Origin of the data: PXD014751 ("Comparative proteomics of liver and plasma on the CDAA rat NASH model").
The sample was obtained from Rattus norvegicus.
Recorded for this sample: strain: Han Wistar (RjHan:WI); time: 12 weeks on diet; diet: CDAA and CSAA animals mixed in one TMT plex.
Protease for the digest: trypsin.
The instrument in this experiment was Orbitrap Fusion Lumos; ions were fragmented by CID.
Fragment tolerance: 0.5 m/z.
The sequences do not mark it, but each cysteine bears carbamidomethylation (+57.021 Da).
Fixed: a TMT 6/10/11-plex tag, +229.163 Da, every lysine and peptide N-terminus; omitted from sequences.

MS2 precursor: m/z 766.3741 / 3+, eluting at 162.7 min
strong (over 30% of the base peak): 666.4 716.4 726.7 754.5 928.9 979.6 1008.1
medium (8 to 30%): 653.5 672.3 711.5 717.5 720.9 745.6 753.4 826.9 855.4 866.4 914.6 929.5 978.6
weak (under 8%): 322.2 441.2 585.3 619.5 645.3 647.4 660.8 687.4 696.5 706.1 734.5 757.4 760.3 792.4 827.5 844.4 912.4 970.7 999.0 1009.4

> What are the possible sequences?
TKEEMENANFGFTGYT (near certain)

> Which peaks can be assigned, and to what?
- 441.2: y4
- 645.3: y6
- 792.4: y7
- 696.5: b8^2
- 753.4: b9^2
- 826.9: b10^2
- 855.4: b11^2
- 928.9: b12^2
- 979.6: b13^2
- 1008.1: b14^2
- 322.2: y3-H2O
- 687.4: b8-H2O^2
- 999.0: b14-H2O^2

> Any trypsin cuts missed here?
1, C-terminal to K2.

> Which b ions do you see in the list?
b8, b9, b10, b11, b12, b13 and b14.

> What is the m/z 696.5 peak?
The peak at m/z 696.5 comes from b8^2, that is, the first 8 residues (TKEEMENA), charge 2+.